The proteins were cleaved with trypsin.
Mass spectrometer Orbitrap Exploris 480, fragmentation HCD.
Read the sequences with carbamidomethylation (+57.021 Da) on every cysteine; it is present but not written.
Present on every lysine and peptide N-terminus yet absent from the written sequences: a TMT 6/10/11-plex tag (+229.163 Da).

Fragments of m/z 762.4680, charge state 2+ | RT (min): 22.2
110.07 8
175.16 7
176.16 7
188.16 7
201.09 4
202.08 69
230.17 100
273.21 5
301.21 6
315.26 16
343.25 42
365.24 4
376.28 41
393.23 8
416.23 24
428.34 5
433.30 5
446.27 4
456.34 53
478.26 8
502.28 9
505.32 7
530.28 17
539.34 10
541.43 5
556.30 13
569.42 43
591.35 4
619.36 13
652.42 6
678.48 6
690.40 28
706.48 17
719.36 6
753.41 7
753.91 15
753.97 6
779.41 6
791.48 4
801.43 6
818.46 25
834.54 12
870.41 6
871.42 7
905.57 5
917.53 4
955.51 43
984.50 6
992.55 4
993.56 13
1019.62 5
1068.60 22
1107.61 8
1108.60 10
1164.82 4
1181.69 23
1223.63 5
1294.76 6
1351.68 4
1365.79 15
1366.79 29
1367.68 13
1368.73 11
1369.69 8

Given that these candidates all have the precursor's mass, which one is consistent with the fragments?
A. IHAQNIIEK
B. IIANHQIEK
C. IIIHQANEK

The answer is C, IIIHQANEK. b and y ions with a match: 6 for A, 8 for B and 17 for C.

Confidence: confident, 99%
Peak labels:
110.07 → imm(H)
230.17 → tag ion
315.26 → a1
343.25 → b1
376.28 → y1
428.34 → a2
456.34 → b2
478.26 → y6^2+
505.32 → y2
541.43 → a3
569.42 → b3
591.35 → y8^2+
619.36 → y3
678.48 → a4
690.40 → y4
706.48 → b4
801.43 → y5-NH3
818.46 → y5
834.54 → b5
905.57 → b6
955.51 → y6
1019.62 → b7
1068.60 → y7
1181.69 → y8